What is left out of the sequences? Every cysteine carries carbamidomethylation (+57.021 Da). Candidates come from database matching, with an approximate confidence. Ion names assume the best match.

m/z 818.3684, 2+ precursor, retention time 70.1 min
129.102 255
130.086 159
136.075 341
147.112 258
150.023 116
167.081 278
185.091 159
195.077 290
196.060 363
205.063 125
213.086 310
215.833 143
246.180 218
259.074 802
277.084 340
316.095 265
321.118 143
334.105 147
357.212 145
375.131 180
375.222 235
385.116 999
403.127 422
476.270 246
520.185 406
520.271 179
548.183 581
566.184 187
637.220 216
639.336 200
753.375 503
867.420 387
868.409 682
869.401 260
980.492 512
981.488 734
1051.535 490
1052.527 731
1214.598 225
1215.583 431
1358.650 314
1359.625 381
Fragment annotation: 129.102 (y1-H2O), 130.086 (y1-NH3), 136.075 (imm Y), 147.112 (y1), 205.063 (internal-M[+15.9949]G), 213.086 (b2-CH4SO), 246.180 (y2), 259.074 (b2-H2O), 277.084 (b2), 316.095 (b3-H2O), 334.105 (b3), 357.212 (y3-H2O), 375.222 (y3), 403.127 (b4-H2O), 476.270 (y4), 566.184 (b5-H2O), 637.220 (b6-H2O), 639.336 (y5), 753.375 (y6), 868.409 (y7), 981.488 (y8), 1052.527 (y9), 1215.583 (y10), 1359.625 (y12)
Plausible peptides:
  EM[+15.9949]GSYALN[+0.9840]NYTEVK - 0.60
  EM[+15.9949]GSYALNNYTEVK with an M+1 precursor - 0.35
The 1 Da shift has two readings: isotope or deamidation.
Protein match: Aldehyde dehydrogenase (BATR1942_08325, A0ABM5LXD2) | Species: Bacillus atrophaeus | Observed mass: 1634.722 Da

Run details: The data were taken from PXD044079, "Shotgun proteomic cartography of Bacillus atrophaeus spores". Origin (species): Bacillus atrophaeus ATCC 9372. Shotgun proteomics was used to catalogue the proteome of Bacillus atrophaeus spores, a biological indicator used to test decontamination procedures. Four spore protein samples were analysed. Conditions of this sample: strain: ATCC 9372; material: spores; extract: SDS-PAGE single band, trypsin digest. Peptides were produced with trypsin as the protease. The mass spectrometer used for acquisition was Q Exactive HF.